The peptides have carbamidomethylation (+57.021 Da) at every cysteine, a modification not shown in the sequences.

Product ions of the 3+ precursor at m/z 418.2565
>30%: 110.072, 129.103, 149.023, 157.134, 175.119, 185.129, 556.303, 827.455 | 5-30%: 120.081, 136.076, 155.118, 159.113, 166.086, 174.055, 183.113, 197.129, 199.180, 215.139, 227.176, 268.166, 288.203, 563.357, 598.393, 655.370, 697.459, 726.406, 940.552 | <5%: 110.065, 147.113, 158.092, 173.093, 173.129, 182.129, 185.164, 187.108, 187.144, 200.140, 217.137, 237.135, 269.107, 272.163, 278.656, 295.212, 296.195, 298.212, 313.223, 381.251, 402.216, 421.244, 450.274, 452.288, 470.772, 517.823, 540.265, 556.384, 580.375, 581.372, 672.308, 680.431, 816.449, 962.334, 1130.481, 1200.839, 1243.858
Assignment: KAILTAVHMIR
Estimated probability: 99%
Mods: none | Chemical formula: C56H101N17O13S | Matched intensity: 60% | Bond coverage: 8 of 10 | Organism: Homo sapiens | Measured neutral mass: 1251.748 Da | Residues whose order the peaks leave open: K1-A2, H8-M9
Labelled peaks: y1 175.119 | y2 288.203 | y4 556.303 | y4++ 278.656 | y5 655.370 | y6 726.406 | y7 827.455 | y8++ 470.772 | b2 200.140 | b3 313.223 | b6 598.393 | b7 697.459 | y1-NH3 158.092 | y3-NH3 402.216 | b2-H2O 182.129 | b2-NH3 183.113 | b3-H2O 295.212 | b3-NH3 296.195 | b6-H2O 580.375 | b6-NH3 581.372 | b7-NH3 680.431 | internal AI-CO 157.134 | internal TA 173.093 | internal AI 185.129 | internal LT-CO 187.144 | internal LT-H2O 197.129 | internal IL-CO 199.180 | internal LT 215.139 | internal IL 227.176 | internal VH 237.135 | internal HM 269.107 | internal TAV 272.163 | internal AIL 298.212 | Imm-H 110.072

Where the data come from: The sample was prepared from Homo sapiens. The protease used was trypsin. How were the ions fragmented? By HCD.